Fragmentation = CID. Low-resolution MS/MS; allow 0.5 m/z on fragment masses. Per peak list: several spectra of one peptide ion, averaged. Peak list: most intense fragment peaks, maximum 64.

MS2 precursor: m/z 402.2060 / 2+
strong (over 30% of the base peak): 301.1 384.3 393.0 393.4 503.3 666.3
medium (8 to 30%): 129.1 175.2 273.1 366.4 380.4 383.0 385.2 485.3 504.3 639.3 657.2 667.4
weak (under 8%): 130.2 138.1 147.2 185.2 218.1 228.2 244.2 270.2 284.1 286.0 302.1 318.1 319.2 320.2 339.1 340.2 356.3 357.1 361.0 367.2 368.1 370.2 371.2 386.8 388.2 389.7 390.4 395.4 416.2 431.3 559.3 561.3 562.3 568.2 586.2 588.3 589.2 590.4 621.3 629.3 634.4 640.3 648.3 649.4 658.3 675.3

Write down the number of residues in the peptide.
7 residues in total.

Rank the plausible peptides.
HYSPTAK
Confidence in the match: 99%

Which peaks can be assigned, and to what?
  147.2 y_1
  218.1 y_2
  319.2 y_3
  416.2 y_4
  503.3 y_5
  666.3 y_6
  301.1 b_2
  388.2 b_3
  485.3 b_4
  586.2 b_5
  657.2 b_6
  129.1 y_1-H2O
  370.2 b_3-H2O
  568.2 b_5-H2O
  639.3 b_6-H2O
  273.1 a_2
  393.0 precursor-H2O(2+)
  504.3 y_5 isotope
  640.3 b_6-H2O isotope
  658.3 b_6 isotope
  667.4 y_6 isotope

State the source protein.
Threonylcarbamoyl-AMP synthase (sua5, O94530), residues 289 to 295.

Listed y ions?
y1, y2, y3, y4, y5 and y6.